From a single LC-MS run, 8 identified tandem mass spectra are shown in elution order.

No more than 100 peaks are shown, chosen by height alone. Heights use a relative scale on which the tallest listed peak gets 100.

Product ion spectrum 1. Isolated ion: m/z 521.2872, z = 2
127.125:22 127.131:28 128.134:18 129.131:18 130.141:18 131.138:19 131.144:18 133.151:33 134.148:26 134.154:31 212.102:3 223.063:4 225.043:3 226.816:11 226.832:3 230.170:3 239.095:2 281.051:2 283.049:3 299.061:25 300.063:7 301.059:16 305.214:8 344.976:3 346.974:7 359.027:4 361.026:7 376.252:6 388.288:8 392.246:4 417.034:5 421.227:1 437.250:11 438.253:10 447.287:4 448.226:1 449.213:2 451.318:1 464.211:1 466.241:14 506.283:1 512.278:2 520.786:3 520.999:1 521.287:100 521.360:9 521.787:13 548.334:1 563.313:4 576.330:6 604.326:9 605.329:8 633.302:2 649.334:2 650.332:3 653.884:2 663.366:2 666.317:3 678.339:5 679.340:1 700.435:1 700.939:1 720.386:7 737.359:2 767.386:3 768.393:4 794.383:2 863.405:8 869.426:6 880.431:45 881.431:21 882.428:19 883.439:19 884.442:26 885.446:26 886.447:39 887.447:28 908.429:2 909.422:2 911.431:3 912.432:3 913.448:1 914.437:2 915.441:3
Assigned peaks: reporter ion 127.125; reporter ion 127.131; reporter ion 128.134; reporter ion 129.131; reporter ion 130.141; reporter ion 131.138; reporter ion 131.144; reporter ion 133.151; reporter ion 134.148; reporter ion 134.154; tag ion 305.214; b1 376.252; b2 447.287; y4-H2O 448.226; y4-NH3 449.213; y4 466.241; precursor-H2O^2 512.278; precursor^2 521.287; precursor^2 iso1 521.787; a3 548.334; b3 576.330; b4 663.366; y6 666.317; b5 720.386
Interpretation: [TMTpro]-AAESGFR
Conf.: probable
Other contenders: nothing close
Modifications: a TMTpro tag on the N-terminus
Error: +2.2 ppm
Organism: Bdellovibrio bacteriovorus

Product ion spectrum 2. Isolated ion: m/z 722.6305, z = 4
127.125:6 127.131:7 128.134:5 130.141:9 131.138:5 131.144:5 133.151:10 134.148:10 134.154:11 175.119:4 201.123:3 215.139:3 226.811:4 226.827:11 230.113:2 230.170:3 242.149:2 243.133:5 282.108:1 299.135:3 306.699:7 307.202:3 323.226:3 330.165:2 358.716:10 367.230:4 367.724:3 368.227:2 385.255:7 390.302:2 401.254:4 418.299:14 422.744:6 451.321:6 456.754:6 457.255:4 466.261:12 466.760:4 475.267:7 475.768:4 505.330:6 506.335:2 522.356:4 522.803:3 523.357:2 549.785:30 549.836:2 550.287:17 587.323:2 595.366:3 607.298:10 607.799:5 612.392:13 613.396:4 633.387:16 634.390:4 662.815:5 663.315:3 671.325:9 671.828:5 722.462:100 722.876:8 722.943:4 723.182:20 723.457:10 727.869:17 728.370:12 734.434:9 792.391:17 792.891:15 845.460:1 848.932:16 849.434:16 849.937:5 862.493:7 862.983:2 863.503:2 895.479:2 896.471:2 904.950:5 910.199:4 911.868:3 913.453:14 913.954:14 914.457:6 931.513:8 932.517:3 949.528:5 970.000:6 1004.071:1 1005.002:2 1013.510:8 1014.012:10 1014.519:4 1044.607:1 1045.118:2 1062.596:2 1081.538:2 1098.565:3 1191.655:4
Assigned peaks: reporter ion 127.125; reporter ion 127.131; reporter ion 128.134; reporter ion 130.141; reporter ion 131.138; reporter ion 131.144; reporter ion 133.151; reporter ion 134.148; reporter ion 134.154; y1 175.119; int SL 201.123; int LE-CO 215.139; int QT 230.113; int LQ 242.149; int LE 243.133; y5^2 306.699; y5^2 iso1 307.202; int SLE 330.165; y3 385.255; a1 390.302; b1 418.299; y9^2 456.754; y9^2 iso1 457.255; b2 505.330; b2 iso1 506.335; y11^2 549.785; y11^2 iso1 550.287; y5-NH3 595.366; y12^2 607.298; y12^2 iso1 607.799; y5 612.392; y5 iso1 613.396; b3 633.387; b3 iso1 634.390; y13-NH3^2 662.815; y13-NH3^2 iso1 663.315; y13^2 671.325; y13^2 iso1 671.828; y14^2 727.869; y14^2 iso1 728.370; b4 734.434; y15^2 792.391; y15^2 iso1 792.891; b5-NH3 845.460; y16^2 848.932; y16^2 iso1 849.434; y16^2 iso2 849.937; b5 862.493; b5 iso1 863.503; y9-NH3 895.479; y17^2 913.453; y17^2 iso1 913.954; y17^2 iso2 914.457; b6-H2O 931.513; b6-H2O iso1 932.517; b6 949.528; y18^2 970.000; y19-NH3^2 1005.002; y19^2 1013.510; y19^2 iso1 1014.012; y19^2 iso2 1014.519; b7-H2O 1044.607; y11-NH3 1081.538; y11 1098.565; b8 1191.655
Interpretation: [TMTpro]-ISQTQSLEIELQDGEGGADARPLR
Conf.: confident
Other contenders: nothing close
Modifications: a TMTpro tag on the N-terminus
Error: -2.7 ppm
Organism: Bdellovibrio bacteriovorus

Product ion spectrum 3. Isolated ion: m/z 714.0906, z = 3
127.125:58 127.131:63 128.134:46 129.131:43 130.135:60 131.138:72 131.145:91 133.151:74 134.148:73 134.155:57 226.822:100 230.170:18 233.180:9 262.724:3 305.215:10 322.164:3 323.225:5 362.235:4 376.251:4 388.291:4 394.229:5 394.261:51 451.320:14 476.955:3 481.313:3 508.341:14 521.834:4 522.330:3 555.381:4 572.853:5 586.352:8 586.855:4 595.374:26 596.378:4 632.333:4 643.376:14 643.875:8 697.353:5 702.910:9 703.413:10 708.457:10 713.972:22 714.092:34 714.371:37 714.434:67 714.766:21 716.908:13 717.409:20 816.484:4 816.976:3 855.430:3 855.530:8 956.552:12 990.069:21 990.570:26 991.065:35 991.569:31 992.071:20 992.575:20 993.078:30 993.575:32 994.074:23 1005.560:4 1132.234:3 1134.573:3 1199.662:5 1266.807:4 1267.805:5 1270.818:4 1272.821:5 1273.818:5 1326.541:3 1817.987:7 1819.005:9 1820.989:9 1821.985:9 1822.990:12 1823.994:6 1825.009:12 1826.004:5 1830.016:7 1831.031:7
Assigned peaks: reporter ion 127.125; reporter ion 127.131; reporter ion 128.134; reporter ion 129.131; reporter ion 130.135; reporter ion 131.138; reporter ion 131.145; reporter ion 133.151; reporter ion 134.148; reporter ion 134.155; tag ion 305.215; b1 362.235; y1 451.320; a2 481.313; y2 508.341; b4^2 521.834; b5^2 586.352; b5^2 iso1 586.855; y3 595.374; y3 iso1 596.378; b6^2 643.376; b6^2 iso1 643.875; y4 708.457; precursor^3 714.092; b7^2 716.908; b7^2 iso1 717.409; y9^2 816.484; y5 855.530; y8 1199.662
Interpretation: [TMTpro]-GFK[TMTpro]TENFLSGK[TMTpro]
Conf.: confident
Other contenders: nothing close
Modifications: a TMTpro tag on the N-terminus, a TMTpro tag on K3 and a TMTpro tag on K11
Error: -0.5 ppm
Organism: Bdellovibrio bacteriovorus

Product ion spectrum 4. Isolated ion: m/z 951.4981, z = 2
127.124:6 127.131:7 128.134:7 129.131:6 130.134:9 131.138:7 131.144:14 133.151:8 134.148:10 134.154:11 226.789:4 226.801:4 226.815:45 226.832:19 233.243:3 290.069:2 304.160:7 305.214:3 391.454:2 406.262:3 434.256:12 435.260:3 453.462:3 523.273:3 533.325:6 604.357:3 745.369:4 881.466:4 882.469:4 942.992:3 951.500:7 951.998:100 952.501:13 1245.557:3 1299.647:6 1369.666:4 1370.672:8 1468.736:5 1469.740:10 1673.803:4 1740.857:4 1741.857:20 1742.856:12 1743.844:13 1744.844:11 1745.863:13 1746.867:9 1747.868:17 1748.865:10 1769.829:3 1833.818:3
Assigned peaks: reporter ion 127.124; reporter ion 127.131; reporter ion 128.134; reporter ion 129.131; reporter ion 130.134; reporter ion 131.138; reporter ion 131.144; reporter ion 133.151; reporter ion 134.148; reporter ion 134.154; y2 304.160; tag ion 305.214; a1 406.262; b1 434.256; b1 iso1 435.260; b2 533.325; b3 604.357; b6 881.466; b6 iso1 882.469; precursor-NH3^2 942.992; precursor^2 951.500; y12 1369.666; y13 1468.736
Interpretation: [TMTpro]-EVAGYGYAQIIEER
Conf.: probable
Other contenders: nothing close
Modifications: a TMTpro tag on the N-terminus
Error: -2.0 ppm
Organism: Bdellovibrio bacteriovorus

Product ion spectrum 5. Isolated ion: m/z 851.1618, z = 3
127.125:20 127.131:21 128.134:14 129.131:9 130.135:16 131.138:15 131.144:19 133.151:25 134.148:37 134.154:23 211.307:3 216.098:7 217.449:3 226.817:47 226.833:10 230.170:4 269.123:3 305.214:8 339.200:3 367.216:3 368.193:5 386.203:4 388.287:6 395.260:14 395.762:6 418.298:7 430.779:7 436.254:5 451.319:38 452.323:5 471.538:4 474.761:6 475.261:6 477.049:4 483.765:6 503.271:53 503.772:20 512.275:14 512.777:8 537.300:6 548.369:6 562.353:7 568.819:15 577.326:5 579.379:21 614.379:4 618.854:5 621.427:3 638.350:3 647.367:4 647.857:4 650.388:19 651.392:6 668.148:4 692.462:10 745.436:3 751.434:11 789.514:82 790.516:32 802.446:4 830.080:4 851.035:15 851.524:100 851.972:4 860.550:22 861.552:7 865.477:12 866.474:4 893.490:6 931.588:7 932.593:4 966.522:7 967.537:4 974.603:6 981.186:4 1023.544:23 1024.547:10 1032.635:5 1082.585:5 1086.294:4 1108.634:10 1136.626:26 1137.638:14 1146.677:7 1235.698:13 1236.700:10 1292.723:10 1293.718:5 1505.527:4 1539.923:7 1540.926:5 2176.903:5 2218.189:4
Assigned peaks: reporter ion 127.125; reporter ion 127.131; reporter ion 128.134; reporter ion 129.131; reporter ion 130.135; reporter ion 131.138; reporter ion 131.144; reporter ion 133.151; reporter ion 134.148; reporter ion 134.154; int TN 216.098; tag ion 305.214; int PLQ 339.200; int NTGL 386.203; y4^2 395.260; y4^2 iso1 395.762; y5^2 430.779; b1 436.254; y1 451.319; y1 iso1 452.323; b2 537.300; y2-NH3 562.353; y2 579.379; b3 650.388; b3 iso1 651.392; y3 692.462; b4 751.434; y4 789.514; y4 iso1 790.516; y5 860.550; y5 iso1 861.552; b5 865.477; b5 iso1 866.474; y6 931.588; y6 iso1 932.593; b6 966.522; b7 1023.544; b7 iso1 1024.547; y7 1032.635; a8 1108.634; b8 1136.626; b8 iso1 1137.638; y8 1146.677; b9 1235.698; b9 iso1 1236.700; b10 1292.723; b10 iso1 1293.718
Interpretation: [TMTpro]-MTITNTGLVGINTAAPLQK[TMTpro]
Conf.: confident
Other contenders: nothing close
Modifications: a TMTpro tag on the N-terminus and a TMTpro tag on K19
Error: -2.5 ppm
Organism: Bdellovibrio bacteriovorus

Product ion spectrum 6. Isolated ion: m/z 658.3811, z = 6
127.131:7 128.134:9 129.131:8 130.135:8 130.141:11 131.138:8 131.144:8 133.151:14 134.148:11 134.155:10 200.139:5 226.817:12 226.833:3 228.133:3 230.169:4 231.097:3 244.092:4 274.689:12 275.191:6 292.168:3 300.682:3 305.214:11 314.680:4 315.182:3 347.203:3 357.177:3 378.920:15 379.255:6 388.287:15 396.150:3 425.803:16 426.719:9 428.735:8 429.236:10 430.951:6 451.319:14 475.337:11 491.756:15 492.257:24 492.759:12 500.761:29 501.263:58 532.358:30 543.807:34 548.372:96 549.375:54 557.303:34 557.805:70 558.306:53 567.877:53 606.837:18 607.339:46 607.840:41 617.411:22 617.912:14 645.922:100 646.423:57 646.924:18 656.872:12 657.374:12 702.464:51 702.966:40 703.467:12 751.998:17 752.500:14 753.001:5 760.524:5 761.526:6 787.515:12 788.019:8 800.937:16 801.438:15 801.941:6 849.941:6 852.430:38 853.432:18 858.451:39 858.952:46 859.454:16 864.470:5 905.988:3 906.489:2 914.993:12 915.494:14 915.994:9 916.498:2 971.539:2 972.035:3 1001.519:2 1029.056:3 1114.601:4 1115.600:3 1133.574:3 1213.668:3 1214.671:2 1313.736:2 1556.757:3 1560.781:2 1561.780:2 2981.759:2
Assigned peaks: reporter ion 127.131; reporter ion 128.134; reporter ion 129.131; reporter ion 130.135; reporter ion 130.141; reporter ion 131.138; reporter ion 131.144; reporter ion 133.151; reporter ion 134.148; reporter ion 134.155; int AVG 228.133; y5^2 292.168; tag ion 305.214; y3 347.203; int ENL 357.177; b2^2 425.803; y8^2 426.719; b3^2 475.337; b4^2 532.358; b5^2 567.877; b6^2 617.411; b6^2 iso1 617.912; b7^2 645.922; int K[TMTpro]VN 646.423; b8^2 702.464; b8^2 iso1 702.966; b8^2 iso2 703.467; b9^2 751.998; b9^2 iso1 752.500; b9^2 iso2 753.001; b10^2 787.515; b10^2 iso1 788.019; y13^2 800.937; y13^2 iso1 801.438; y13^2 iso2 801.941; y8 852.430; y8 iso1 853.432; y15-NH3^2 905.988; y15-NH3^2 iso1 906.489
Interpretation: [TMTpro]-LK[TMTpro]VNAVGLVASTENLINGSATK[TMTpro]PGDVHTAR
Conf.: probable
Other contenders: nothing close
Modifications: a TMTpro tag on the N-terminus, a TMTpro tag on K2 and a TMTpro tag on K22
Error: -5.0 ppm
Organism: Bdellovibrio bacteriovorus

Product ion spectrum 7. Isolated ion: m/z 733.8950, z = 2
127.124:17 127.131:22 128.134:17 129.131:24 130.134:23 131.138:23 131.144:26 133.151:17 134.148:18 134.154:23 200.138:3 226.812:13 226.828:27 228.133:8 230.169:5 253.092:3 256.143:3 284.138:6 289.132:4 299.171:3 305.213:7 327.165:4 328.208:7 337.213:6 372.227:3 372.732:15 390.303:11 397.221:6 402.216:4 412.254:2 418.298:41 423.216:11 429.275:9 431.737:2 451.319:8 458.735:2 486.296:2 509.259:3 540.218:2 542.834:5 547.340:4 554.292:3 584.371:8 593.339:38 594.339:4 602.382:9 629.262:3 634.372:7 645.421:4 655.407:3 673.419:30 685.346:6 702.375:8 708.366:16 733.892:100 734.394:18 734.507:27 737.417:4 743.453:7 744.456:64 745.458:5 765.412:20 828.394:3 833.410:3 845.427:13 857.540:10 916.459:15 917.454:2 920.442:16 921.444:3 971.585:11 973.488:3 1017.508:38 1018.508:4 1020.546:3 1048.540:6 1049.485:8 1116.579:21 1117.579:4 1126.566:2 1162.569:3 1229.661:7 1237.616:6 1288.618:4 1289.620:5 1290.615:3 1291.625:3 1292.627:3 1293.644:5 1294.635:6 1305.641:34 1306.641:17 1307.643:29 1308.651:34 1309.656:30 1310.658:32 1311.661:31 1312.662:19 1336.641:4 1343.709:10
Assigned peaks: reporter ion 127.124; reporter ion 127.131; reporter ion 128.134; reporter ion 129.131; reporter ion 130.134; reporter ion 131.138; reporter ion 131.144; reporter ion 133.151; reporter ion 134.148; reporter ion 134.154; y2-NH3 289.132; tag ion 305.213; a1 390.303; y3-NH3 402.216; b1 418.298; b2 547.340; b3 634.372; y5-NH3 685.346; y5 702.375; precursor^2 733.892; precursor^2 iso1 734.394; a4 737.417; b4 765.412; y6 833.410; y7 920.442; y7 iso1 921.444; a6 1020.546; b6 1048.540; y8 1049.485
Interpretation: [TMTpro]-LESMPWLMR
Conf.: confident
Other contenders: nothing close
Modifications: a TMTpro tag on the N-terminus
Error: +0.6 ppm
Organism: Bdellovibrio bacteriovorus

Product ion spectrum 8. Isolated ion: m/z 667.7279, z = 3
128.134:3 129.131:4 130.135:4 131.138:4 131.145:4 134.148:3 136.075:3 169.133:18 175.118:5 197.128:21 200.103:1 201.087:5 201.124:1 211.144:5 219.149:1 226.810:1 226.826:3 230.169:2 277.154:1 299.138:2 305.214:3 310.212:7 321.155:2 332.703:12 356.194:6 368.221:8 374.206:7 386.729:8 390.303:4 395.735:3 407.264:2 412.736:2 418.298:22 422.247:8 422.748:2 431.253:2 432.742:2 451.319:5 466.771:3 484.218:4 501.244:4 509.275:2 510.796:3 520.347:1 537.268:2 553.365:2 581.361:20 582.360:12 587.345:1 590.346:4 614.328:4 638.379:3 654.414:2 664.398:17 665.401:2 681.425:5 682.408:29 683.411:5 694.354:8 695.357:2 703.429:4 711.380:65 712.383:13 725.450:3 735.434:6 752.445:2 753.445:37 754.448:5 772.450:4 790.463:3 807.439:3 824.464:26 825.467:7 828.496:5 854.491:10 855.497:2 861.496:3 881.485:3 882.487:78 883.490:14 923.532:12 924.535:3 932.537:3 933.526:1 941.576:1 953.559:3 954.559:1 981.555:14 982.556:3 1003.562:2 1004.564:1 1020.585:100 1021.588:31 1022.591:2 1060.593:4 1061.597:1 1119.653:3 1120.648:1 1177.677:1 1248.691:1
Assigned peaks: reporter ion 128.134; reporter ion 129.131; reporter ion 130.135; reporter ion 131.138; reporter ion 131.145; reporter ion 134.148; tag ion 305.214; y3-NH3^2 332.703; y1 451.319; b3 590.346; y3-NH3 664.398; y3-NH3 iso1 665.401; y3 681.425; b4 703.429; b5-H2O 772.450; b5 790.463; y4 828.496; b6 861.496; b7 932.537; y5 941.576; b8 1060.593; b8 iso1 1061.597
Interpretation: [TMTpro]-DLGLSAAQIFVMK[TMTpro]
Conf.: probable
Other contenders: nothing close
Modifications: a TMTpro tag on the N-terminus and a TMTpro tag on K13
Error: -0.3 ppm
Organism: Bdellovibrio bacteriovorus
Another precursor seems to contribute: [TMTpro]-LYTAEVPVLPLYYR/3 at m/z 667.72, with y1 175.118; y3 501.244; b2 581.361; y4 614.328; b3 682.408; y5 711.380; b4 753.445; y6 824.464; b5 882.487; y7 923.532; b6 981.555; y8 1020.585; y9 1119.653; b8 1177.677; y10 1248.691

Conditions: This sample is of Bdellovibrio bacteriovorus HD100 origin. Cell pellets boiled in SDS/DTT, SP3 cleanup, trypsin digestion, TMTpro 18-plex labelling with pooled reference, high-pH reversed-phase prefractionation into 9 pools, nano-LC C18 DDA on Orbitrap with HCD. Sample details: strain: HD100 and K-12 MG1655; material: cell pellet; genotype: wild type; medium: Ca/HEPES buffer. Proteins were proteolysed with trypsin. The data come from Orbitrap Fusion Lumos.